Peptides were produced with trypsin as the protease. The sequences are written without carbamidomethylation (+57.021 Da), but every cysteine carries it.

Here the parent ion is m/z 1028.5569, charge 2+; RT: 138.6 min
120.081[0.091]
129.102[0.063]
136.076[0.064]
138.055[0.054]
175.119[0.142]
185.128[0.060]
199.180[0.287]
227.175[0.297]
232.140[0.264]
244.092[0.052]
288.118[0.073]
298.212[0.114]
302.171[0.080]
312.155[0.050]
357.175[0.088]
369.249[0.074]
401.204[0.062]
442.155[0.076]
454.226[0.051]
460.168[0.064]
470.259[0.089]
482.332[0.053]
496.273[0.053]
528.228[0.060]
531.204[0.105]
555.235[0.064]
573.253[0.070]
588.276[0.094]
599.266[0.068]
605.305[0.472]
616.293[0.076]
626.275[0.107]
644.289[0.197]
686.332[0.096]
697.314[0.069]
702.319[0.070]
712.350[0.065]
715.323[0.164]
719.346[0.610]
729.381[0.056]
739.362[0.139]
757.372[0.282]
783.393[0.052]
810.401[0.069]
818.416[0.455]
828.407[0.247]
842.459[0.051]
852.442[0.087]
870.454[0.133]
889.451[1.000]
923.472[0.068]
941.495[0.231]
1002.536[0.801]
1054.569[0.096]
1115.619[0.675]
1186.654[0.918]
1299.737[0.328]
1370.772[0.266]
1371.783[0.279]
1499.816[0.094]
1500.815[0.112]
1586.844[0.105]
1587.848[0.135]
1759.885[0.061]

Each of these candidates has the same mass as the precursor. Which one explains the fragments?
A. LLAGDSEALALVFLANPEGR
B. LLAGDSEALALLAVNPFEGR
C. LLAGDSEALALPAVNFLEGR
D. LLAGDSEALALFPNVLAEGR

B - LLAGDSEALALLAVNPFEGR. The b and y ion matches total 17 for A, 21 for B, 17 for C and 17 for D.

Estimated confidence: 99%
Assigned peaks: 175.12: y1, 232.14: y2, 605.31: y5, 719.35: y6, 818.42: y7, 889.45: y8, 1002.54: y9, 1115.62: y10, 1186.65: y11, 1299.74: y12, 1370.77: y13, 1499.82: y14, 1586.84: y15, 227.18: b2, 298.21: b3, 470.26: b5, 686.33: b7, 757.37: b8, 870.45: b9, 941.50: b10, 1054.57: b11, 588.28: y5-NH3, 702.32: y6-NH3, 739.36: b8-H2O, 852.44: b9-H2O, 923.47: b10-H2O, 199.18: a2, 729.38: a8, 842.46: a9, 185.13: LA internal, 244.09: AGD internal, 288.12: SEA internal, 357.18: LAGD internal, 369.25: ALAL internal, 401.20: SEAL internal, 120.08: imm(F), 1371.78: y13 isotope, 1500.82: y14 isotope, 1587.85: y15 isotope